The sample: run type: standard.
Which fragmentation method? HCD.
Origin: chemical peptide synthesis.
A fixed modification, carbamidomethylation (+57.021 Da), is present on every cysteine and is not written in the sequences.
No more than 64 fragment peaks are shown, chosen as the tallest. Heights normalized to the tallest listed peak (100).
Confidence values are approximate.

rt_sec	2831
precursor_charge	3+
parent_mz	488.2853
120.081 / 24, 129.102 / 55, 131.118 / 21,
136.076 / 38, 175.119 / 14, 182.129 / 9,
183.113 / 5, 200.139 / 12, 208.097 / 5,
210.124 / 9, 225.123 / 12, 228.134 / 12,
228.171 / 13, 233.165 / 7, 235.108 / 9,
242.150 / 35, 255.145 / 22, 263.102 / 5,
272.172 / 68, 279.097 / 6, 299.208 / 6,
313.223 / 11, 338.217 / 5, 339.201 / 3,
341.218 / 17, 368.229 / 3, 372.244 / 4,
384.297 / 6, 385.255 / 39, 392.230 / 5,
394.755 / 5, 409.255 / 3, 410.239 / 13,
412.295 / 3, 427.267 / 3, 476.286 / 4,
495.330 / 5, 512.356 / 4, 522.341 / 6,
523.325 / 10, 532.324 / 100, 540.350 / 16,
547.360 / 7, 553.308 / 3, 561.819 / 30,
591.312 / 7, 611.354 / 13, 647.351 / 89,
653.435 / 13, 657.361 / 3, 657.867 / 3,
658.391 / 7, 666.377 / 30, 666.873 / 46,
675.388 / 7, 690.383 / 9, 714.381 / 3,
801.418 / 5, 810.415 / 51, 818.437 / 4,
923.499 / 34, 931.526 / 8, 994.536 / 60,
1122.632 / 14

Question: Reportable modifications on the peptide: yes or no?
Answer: No, none.

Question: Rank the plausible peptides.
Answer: IQVKALYDFLPR, probability 99%

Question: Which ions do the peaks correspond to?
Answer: imm F at 120.081, imm Y at 136.076, y1 at 175.119, KA internal at 200.139, b2-NH3 at 225.123, QV internal at 228.134, VK internal at 228.171, DF-CO internal at 235.108, b2 at 242.150, y2-NH3 at 255.145, DF internal at 263.102, y2 at 272.172, YD internal at 279.097, VKA internal at 299.208, a3 at 313.223, b3 at 341.218, y3-NH3 at 368.229, y3 at 385.255, VKAL internal at 412.295, QVKA internal at 427.267, KALY internal at 476.286, a5 at 512.356, b5-H2O at 522.341, b5-NH3 at 523.325, y4 at 532.324, b5 at 540.350, y9-NH3++ at 553.308, y9++ at 561.819, y10++ at 611.354, y5 at 647.351, b6 at 653.435, y11-H2O++ at 666.377, y11-NH3++ at 666.873, y11++ at 675.388, y6 at 810.415, y7 at 923.499, b8 at 931.526, y8 at 994.536, y9 at 1122.632